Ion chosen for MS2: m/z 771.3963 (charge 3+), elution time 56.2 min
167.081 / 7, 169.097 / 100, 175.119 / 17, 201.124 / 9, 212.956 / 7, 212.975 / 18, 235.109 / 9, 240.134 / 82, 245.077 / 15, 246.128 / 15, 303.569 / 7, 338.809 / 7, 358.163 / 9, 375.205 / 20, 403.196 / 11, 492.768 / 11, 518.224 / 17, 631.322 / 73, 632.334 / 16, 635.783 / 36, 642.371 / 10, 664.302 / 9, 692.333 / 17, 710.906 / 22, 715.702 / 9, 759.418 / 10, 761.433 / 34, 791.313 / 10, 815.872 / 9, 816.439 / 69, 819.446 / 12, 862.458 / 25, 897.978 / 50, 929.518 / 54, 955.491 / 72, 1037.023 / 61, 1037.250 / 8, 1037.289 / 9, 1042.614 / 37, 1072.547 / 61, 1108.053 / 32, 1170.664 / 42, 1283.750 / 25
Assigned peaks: 169.097 b2, 175.119 y1, 235.109 int. AY, 240.134 b3, 375.205 a4, 403.196 b4, 518.224 b5, 631.322 y5, 635.783 b12 2+, 642.371 y11 2+, 692.333 b13 2+, 710.906 y12 2+, 759.418 y6, 761.433 y13 2+, 791.313 b8, 816.439 y7, 862.458 y15 2+, 897.978 y16 2+, 929.518 y8, 955.491 y17 2+, 1037.023 y18 2+, 1042.614 y9, 1072.547 y19 2+, 1108.053 y20 2+, 1170.664 y10, 1283.750 y11
Likeliest peptide: PAAYDASDTHLQILGKPVMER
Reliability: confident, 99%
Modifications: none | Precursor mass error: +1.7 ppm | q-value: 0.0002 | Precursor neutral mass: 2311.167 Da | Termini: one end was not made by the enzyme | Order taken from the database: S7-D8, P17-E20

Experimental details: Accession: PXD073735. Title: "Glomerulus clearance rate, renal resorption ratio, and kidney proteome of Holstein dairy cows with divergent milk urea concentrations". The sample comes from Bos taurus. Sample details: strain: German Holstein; material: kidney cortex and medulla; medium: total mixed ration, 15% crude protein. Cleaved with trypsin. The instrument used was Q Exactive HF.